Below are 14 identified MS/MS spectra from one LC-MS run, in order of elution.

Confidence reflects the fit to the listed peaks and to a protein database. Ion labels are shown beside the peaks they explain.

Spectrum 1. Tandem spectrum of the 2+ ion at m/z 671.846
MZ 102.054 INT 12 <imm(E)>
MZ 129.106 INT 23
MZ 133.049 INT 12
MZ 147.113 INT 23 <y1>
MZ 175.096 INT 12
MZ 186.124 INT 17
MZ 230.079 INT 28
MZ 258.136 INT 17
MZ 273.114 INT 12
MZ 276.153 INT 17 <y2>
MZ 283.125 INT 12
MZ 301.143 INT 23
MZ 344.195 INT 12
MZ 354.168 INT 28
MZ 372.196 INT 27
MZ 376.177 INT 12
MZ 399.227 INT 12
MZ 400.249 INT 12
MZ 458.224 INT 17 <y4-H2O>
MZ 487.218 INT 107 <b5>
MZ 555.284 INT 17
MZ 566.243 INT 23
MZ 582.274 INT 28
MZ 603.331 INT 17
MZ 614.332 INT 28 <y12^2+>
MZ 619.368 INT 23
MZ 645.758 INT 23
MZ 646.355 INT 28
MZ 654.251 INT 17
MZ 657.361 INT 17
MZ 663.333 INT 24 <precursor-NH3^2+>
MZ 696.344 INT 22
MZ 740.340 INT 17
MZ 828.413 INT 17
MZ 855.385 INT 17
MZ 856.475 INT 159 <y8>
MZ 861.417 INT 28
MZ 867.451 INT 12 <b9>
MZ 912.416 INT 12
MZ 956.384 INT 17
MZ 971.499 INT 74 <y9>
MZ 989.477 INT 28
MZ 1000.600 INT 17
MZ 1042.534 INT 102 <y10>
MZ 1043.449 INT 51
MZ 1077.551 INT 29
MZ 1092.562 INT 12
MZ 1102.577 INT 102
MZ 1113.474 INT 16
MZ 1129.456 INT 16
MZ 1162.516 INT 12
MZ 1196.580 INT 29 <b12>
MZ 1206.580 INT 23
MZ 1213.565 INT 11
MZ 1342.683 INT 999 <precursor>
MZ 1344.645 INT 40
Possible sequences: {"DGKADPLGLEAEK": "99%"}
Stretches of unproven order: G2-K3, P6-L9, E10-A11

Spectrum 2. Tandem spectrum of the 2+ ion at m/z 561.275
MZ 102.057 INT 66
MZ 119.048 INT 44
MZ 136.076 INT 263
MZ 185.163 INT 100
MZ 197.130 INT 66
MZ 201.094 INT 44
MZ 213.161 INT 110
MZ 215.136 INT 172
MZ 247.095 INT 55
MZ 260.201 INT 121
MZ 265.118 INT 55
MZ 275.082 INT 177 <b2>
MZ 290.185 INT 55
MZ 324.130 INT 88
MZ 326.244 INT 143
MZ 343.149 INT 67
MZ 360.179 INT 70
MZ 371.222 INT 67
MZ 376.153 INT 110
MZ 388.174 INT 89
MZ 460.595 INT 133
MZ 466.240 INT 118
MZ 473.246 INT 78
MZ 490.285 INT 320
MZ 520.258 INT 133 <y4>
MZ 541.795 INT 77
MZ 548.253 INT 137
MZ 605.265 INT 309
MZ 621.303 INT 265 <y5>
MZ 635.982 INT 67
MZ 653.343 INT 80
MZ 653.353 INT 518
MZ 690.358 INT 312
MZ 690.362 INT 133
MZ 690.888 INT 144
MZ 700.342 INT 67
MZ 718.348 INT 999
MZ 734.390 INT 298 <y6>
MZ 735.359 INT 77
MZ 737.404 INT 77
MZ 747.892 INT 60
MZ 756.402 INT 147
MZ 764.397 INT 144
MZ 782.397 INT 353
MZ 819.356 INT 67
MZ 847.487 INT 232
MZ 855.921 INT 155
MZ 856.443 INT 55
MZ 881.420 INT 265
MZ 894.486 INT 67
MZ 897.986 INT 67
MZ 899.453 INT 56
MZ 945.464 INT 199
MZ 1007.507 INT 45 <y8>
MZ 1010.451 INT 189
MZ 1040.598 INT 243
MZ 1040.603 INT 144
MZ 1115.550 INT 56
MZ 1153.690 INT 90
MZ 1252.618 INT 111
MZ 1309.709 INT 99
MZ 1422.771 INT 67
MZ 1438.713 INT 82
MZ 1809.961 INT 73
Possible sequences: {"NC(cam)LLTVMDR": "90%"}
Stretches of unproven order: V6-R9

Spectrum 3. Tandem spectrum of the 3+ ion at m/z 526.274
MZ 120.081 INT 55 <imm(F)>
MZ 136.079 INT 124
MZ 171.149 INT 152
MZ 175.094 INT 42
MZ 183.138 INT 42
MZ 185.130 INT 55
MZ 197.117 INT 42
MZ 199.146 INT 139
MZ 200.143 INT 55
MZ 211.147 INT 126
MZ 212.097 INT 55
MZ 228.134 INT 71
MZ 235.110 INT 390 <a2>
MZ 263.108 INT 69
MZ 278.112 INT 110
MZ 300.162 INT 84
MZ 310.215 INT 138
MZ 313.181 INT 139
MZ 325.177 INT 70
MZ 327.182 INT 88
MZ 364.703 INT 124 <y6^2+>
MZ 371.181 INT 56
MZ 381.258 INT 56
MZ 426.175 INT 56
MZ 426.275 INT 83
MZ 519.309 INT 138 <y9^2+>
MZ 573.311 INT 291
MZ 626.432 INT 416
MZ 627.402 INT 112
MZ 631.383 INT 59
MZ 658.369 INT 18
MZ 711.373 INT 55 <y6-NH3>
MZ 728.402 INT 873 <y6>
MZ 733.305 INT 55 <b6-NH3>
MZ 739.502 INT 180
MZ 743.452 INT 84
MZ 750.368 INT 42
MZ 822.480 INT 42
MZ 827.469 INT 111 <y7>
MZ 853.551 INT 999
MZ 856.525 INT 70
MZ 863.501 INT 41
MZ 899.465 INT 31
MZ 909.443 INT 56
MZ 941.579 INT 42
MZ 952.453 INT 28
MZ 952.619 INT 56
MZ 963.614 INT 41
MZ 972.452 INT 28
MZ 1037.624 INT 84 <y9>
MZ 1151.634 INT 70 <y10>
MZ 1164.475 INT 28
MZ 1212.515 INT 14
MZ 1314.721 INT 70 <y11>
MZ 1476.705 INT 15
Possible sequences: {"DFYNPLVPEAQKR": "90%"}
Stretches of unproven order: D1-F2, P5-L6, P8-R13

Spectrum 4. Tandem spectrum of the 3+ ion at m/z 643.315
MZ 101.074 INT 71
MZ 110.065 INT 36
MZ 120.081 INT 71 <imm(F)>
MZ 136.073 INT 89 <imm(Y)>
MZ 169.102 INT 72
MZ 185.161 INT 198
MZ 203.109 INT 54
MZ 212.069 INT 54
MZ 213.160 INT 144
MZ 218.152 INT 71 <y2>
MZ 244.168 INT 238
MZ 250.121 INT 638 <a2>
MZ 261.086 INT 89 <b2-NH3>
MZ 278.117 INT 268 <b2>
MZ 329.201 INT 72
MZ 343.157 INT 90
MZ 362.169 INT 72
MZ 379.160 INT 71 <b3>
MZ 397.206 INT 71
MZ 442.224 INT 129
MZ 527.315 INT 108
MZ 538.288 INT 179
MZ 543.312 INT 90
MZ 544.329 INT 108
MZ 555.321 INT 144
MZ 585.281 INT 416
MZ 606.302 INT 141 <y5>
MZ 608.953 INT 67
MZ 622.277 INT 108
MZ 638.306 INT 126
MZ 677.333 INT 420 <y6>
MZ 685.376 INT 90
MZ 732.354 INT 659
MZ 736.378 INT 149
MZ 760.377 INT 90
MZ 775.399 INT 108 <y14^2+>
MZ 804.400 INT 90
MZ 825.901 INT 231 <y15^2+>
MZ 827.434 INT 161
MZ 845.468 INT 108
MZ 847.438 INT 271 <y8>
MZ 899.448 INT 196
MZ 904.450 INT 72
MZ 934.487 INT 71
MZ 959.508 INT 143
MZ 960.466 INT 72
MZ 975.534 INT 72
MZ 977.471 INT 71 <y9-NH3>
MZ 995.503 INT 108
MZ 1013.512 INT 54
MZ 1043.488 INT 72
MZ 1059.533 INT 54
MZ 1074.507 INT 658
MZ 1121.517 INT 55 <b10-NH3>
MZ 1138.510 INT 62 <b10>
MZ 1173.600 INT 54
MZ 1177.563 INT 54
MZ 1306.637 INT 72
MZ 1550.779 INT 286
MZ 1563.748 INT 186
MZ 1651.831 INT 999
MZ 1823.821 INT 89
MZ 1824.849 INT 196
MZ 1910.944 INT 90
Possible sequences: {"NYTGDRLNFGLAMEQAK": "90%"}
Stretches of unproven order: N1-Y2, G4-F9, M13-Q15, A16-K17

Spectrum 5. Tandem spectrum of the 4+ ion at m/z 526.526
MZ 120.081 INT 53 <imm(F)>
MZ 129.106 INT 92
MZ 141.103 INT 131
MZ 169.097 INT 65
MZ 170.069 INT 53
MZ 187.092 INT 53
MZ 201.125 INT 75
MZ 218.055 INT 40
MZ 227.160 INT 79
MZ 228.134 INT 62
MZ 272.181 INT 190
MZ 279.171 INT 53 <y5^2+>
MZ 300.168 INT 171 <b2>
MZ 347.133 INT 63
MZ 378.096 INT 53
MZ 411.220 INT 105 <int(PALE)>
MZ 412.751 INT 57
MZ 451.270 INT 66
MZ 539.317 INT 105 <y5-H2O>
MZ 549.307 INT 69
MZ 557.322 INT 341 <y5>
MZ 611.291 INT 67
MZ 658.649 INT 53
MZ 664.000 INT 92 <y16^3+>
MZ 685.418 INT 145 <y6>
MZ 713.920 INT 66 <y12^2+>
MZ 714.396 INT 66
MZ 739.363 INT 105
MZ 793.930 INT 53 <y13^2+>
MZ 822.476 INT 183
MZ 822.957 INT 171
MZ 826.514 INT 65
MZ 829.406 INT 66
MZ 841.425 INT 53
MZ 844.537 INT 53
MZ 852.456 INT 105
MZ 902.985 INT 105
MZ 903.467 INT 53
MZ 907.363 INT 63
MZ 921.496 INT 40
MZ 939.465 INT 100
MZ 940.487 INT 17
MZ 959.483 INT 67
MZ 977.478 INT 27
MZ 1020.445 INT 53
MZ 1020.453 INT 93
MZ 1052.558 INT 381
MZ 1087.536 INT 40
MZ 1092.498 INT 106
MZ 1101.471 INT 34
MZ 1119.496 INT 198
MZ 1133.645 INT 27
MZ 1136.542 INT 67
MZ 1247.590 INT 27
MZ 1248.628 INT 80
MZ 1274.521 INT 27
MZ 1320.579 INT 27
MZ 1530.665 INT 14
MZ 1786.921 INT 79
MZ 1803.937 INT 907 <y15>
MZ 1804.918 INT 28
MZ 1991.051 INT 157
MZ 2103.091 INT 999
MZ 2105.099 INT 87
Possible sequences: {"LWC(cam)GC(cam)FRPELVKPALEK": "90%"}
Stretches of unproven order: C3-G4, F6-V11, P13-K17

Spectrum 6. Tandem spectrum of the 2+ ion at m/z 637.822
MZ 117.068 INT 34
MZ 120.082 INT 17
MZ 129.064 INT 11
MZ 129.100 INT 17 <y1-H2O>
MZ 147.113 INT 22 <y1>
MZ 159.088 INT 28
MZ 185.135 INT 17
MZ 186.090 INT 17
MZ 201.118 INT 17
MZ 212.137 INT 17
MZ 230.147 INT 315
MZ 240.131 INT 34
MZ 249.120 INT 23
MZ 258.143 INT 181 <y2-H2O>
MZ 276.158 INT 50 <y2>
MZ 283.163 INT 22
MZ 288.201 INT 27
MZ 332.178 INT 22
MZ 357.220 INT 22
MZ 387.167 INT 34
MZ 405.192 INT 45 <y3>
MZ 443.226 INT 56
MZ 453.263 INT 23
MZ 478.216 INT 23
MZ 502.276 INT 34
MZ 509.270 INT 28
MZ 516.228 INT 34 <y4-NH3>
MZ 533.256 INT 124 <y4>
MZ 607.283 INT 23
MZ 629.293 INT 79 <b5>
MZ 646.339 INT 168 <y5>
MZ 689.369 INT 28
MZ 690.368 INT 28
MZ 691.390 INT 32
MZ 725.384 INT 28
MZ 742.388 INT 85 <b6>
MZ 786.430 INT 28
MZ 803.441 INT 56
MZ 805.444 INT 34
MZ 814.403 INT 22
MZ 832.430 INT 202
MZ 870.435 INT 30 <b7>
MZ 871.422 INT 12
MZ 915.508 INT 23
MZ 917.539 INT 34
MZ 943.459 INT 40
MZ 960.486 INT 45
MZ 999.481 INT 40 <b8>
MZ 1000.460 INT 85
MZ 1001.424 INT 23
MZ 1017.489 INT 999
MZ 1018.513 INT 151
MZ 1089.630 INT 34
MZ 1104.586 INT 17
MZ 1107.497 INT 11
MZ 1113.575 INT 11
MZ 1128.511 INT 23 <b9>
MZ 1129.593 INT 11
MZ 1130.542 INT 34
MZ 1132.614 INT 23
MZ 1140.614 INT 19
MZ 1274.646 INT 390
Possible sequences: {"TNYLHLQEEK": "99%"}
Stretches of unproven order: T1-H5

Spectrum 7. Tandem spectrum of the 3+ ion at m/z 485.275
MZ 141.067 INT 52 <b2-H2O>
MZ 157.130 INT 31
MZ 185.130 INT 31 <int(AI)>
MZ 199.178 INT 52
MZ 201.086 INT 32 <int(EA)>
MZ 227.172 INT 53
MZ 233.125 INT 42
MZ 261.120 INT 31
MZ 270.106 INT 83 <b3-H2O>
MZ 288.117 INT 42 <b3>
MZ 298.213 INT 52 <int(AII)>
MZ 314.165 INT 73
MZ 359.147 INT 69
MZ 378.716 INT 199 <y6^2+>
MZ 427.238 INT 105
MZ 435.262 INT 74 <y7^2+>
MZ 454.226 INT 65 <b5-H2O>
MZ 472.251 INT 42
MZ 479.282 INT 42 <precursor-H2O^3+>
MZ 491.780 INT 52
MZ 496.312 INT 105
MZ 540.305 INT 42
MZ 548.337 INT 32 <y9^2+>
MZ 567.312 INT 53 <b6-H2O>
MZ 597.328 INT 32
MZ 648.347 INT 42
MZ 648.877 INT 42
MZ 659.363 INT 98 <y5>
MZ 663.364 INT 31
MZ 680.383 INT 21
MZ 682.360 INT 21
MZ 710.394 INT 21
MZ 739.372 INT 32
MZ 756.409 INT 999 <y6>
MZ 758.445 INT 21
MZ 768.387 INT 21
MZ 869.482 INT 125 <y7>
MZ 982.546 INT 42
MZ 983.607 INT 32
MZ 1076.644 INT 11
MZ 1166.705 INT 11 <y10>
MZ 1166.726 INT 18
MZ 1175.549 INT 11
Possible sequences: {"GTEAIIIPYALHR": "90%"}
Stretches of unproven order: G1-E3, Y9-R13

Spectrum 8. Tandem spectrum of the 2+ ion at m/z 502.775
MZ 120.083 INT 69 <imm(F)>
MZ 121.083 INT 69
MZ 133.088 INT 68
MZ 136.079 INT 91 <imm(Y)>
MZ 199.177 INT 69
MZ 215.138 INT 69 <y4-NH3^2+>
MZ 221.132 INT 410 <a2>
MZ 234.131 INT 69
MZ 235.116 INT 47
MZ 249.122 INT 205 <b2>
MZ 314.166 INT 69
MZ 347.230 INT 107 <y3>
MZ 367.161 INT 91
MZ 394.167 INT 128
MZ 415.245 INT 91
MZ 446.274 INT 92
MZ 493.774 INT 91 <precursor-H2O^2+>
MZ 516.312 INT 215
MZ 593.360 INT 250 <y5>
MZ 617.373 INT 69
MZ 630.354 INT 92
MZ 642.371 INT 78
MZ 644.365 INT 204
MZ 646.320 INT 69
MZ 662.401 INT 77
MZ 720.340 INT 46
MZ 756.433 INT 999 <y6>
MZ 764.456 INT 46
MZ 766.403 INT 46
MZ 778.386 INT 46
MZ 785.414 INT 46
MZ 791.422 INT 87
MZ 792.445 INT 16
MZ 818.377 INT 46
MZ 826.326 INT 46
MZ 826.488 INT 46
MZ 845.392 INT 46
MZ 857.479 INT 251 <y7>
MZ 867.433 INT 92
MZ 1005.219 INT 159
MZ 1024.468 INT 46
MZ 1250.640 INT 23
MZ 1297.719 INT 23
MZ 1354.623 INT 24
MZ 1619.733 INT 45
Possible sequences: {"FTYFVLSK": "95%"}
Stretches of unproven order: F4-V5, L6-K8

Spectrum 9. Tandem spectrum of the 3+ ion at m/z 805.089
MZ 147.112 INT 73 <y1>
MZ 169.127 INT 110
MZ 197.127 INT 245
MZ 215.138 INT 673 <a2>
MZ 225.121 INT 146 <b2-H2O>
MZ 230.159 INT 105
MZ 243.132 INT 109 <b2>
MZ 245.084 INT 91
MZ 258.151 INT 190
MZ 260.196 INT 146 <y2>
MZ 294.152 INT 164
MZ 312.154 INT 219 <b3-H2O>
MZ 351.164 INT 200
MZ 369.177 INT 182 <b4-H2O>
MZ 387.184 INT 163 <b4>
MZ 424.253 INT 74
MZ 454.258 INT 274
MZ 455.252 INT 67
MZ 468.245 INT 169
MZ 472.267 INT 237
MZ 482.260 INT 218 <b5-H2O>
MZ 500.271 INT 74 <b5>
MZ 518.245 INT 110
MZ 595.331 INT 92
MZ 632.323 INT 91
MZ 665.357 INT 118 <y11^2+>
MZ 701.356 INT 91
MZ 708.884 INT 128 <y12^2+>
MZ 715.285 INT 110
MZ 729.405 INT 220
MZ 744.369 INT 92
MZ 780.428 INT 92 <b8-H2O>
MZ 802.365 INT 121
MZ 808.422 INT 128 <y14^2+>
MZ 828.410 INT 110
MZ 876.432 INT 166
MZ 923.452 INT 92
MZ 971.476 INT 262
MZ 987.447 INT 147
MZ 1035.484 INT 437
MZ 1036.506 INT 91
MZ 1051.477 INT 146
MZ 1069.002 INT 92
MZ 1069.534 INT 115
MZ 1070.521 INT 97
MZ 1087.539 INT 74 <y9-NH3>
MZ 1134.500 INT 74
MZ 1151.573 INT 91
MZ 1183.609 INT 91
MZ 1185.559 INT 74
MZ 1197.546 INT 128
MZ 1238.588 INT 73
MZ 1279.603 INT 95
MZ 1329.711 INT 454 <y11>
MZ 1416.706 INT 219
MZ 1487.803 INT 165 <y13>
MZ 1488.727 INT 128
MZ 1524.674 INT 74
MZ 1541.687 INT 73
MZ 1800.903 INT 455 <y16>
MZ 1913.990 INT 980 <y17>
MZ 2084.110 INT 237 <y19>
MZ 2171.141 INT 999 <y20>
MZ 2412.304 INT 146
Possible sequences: {"EISGIINAQASPKEEC(cam)ALEIIK": "99%"}
Stretches of unproven order: E1-I2, N7-A8, P12-I20

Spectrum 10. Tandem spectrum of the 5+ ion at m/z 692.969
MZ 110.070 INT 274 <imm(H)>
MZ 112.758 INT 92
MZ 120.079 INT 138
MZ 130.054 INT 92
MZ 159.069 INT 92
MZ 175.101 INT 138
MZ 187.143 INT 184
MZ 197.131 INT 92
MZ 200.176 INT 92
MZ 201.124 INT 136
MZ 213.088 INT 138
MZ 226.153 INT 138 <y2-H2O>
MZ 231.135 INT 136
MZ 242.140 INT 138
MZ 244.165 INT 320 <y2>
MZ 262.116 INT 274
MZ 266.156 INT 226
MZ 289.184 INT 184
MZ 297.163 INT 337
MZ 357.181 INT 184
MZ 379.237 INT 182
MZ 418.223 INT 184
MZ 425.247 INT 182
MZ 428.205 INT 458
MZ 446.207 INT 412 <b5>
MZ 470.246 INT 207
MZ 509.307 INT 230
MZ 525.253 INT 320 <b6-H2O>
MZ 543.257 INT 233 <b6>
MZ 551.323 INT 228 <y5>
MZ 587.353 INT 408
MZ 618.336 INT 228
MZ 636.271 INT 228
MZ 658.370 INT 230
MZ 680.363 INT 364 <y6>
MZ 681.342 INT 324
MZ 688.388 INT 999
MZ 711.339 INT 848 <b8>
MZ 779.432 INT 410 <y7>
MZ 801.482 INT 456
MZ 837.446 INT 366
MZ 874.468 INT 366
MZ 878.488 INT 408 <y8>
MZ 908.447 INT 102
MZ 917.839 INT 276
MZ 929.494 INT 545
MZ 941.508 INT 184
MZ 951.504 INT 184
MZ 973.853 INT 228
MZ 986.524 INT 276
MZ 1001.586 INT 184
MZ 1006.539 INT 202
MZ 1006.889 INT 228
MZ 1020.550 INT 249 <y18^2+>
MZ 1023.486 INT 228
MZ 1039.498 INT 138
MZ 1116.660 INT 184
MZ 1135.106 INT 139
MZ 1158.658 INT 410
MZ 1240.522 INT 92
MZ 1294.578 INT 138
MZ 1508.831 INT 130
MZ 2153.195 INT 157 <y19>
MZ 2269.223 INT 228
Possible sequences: {"MAGSVPPALQLQDLTALEERHPDLVVEVAHPK": "90%"}
Stretches of unproven order: M1-V5, P7-A8, L9-D13, T15-L24, V28-H30, P31-K32

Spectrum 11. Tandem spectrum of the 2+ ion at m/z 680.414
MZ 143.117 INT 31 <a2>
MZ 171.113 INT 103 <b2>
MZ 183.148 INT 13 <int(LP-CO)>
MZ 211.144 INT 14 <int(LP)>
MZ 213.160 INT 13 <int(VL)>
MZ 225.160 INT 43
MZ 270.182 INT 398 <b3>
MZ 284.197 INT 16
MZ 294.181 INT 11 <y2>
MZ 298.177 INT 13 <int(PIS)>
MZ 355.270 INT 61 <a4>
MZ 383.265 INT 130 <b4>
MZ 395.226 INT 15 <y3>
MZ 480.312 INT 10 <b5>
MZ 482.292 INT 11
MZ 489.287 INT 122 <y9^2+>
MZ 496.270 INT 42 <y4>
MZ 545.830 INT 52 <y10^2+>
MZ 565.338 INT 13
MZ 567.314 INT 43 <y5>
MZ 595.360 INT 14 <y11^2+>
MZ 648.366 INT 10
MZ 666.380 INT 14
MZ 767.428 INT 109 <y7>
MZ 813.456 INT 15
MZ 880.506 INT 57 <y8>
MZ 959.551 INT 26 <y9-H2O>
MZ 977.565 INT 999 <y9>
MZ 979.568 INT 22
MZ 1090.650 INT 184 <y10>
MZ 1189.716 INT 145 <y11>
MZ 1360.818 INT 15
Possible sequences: {"AVVLPISLATTFK": "99%"}
Stretches of unproven order: A1-V2, S7-L8, F12-K13

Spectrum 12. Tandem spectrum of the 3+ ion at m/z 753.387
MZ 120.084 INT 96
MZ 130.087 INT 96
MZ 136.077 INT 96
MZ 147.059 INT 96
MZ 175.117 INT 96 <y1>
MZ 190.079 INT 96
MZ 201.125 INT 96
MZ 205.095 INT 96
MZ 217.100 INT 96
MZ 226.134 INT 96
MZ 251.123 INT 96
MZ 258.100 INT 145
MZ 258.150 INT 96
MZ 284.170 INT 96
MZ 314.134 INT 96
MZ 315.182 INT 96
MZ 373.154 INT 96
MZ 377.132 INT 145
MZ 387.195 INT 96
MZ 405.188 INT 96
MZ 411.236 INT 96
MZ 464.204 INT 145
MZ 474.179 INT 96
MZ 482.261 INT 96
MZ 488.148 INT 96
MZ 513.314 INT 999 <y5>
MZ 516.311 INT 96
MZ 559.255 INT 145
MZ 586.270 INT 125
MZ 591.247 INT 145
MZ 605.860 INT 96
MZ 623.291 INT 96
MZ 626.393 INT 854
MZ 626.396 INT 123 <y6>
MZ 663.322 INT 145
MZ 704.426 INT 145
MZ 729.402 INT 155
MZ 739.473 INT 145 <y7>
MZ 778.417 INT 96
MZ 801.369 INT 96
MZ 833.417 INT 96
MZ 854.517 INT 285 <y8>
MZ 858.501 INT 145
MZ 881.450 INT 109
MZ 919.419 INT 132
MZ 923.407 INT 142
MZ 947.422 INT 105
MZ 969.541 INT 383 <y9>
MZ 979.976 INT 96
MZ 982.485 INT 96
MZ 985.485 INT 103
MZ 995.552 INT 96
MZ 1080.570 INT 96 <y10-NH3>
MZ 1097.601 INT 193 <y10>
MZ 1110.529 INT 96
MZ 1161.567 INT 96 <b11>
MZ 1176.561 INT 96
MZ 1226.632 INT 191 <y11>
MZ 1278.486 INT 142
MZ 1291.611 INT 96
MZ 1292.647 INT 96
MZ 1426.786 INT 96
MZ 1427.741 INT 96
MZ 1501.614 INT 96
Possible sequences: {"AAVPC(cam)FSVTVEQDDILPGALR": "90%"}
Stretches of unproven order: A1-V10, P17-L20

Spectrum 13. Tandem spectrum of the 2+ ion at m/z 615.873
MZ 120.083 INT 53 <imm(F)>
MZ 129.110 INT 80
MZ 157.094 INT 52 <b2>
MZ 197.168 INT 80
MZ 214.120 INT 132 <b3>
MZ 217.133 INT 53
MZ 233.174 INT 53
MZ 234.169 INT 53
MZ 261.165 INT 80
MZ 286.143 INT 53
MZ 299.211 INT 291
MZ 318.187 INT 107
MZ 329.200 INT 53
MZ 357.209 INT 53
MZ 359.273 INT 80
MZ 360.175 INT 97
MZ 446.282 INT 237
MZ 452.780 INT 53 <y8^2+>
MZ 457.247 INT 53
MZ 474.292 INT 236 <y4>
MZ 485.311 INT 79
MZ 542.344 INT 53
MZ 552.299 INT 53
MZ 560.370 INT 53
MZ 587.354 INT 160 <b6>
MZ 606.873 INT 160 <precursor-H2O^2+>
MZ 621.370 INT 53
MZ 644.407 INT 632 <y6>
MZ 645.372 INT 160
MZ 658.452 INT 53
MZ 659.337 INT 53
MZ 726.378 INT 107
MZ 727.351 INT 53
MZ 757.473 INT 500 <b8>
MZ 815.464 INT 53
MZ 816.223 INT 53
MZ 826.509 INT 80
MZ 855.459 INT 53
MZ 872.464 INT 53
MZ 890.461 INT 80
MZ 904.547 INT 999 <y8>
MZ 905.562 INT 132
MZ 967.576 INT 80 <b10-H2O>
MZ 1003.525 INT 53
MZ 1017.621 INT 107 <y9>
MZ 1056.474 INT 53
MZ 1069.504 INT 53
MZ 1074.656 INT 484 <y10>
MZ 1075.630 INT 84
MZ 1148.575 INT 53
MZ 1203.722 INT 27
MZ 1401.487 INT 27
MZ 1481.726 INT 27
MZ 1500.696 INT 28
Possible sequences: {"GVGLFIGIDLVK": "90%"}
Stretches of unproven order: G1-V2, F5-I6, G7-I8, D9-K12

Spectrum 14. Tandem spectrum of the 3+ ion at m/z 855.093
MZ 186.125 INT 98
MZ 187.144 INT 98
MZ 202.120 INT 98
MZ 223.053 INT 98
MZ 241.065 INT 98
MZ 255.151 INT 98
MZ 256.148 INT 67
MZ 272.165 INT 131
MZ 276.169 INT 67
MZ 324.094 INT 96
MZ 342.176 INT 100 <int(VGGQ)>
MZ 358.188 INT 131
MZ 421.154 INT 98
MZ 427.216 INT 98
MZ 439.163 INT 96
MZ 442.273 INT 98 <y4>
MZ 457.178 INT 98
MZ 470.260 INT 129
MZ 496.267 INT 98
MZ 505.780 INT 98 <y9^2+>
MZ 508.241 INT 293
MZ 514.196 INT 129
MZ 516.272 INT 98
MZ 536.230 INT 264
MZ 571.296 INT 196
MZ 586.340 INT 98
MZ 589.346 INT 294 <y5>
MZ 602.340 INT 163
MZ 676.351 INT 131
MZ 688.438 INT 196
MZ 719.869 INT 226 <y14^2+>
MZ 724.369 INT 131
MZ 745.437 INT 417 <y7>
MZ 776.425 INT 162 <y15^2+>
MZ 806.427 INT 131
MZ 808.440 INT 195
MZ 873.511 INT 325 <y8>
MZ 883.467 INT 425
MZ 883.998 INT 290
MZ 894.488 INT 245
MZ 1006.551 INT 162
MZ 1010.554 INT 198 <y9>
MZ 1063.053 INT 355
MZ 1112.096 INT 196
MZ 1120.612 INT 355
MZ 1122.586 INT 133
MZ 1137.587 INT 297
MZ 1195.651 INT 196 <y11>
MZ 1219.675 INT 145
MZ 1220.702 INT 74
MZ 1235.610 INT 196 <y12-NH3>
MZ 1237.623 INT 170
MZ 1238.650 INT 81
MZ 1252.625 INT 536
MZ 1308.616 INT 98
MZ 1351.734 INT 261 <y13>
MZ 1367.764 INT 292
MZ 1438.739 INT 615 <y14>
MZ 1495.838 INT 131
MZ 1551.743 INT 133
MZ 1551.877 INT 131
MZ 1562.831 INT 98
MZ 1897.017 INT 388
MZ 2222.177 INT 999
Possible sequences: {"C(cam)PSPPM(ox)VNLISVGGQHQGVFGLPR": "90%"}
Stretches of unproven order: C1-L9, V12-G13, G14-Q15, G18-V19, G21-R24

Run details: The enzyme used for digestion was trypsin.